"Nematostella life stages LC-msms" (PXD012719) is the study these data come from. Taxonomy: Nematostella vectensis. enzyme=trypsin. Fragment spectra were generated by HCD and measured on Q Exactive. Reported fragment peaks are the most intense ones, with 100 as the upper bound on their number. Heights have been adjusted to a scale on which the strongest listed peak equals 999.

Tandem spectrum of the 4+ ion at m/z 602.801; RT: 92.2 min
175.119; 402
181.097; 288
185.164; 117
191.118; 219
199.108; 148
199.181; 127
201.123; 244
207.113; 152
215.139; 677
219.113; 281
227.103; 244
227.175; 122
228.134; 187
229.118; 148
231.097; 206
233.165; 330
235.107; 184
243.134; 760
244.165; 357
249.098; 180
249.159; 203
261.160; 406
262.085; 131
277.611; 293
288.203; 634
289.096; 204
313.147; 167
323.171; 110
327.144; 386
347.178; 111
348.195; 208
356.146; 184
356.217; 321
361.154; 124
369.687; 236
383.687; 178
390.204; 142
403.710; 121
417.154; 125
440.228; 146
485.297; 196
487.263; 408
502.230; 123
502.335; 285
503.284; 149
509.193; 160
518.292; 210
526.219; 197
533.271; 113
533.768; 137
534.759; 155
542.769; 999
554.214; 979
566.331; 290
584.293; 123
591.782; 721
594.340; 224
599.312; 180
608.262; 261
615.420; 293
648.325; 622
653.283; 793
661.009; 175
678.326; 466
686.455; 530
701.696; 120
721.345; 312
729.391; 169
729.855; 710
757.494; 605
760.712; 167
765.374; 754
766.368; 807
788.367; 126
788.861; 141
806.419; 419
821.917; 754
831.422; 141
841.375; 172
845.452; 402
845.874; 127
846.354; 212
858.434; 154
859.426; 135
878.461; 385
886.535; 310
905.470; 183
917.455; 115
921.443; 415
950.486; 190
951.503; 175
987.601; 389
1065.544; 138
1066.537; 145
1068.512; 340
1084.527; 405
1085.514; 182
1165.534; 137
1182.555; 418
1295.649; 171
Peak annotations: 175.119 (y1); 288.203 (y2); 518.292 (y4); 678.326 (y5); 806.419 (y6); 403.710 (y6(2+)); 921.443 (y7); 1068.512 (y8); 534.759 (y8(2+)); 1182.555 (y9); 591.782 (y9(2+)); 1295.649 (y10); 648.325 (y10(2+)); 729.855 (y11(2+)); 765.374 (y12(2+)); 821.917 (y13(2+)); 878.461 (y14(2+)); 760.712 (y18(3+)); 289.096 (b2); 417.154 (b3); 554.214 (b4); 277.611 (b4(2+)); 653.283 (b5); 327.144 (b5(2+)); 766.368 (b6); 383.687 (b6(2+)); 440.228 (b7(2+)); 950.486 (b8); 1165.534 (y9-NH3); 721.345 (y11-NH3(2+)); 526.219 (a4); 199.181 (IL-CO internal); 207.113 (AY-CO internal); 215.139 (EL-CO internal); 227.175 (IL internal); 228.134 (LN internal); 231.097 (TE internal); 235.107 (AY internal); 243.134 (EL internal); 262.085 (C(cam)T internal)
Match: (cam)-AC(cam)QHVILAYLNFDKC(cam)TELR (favoured); else AC(cam)QH(cam)VILAYLNFDKC(cam)TELR (outside chance)
Taxon: Nematostella vectensis | Measured neutral mass: 2407.175 Da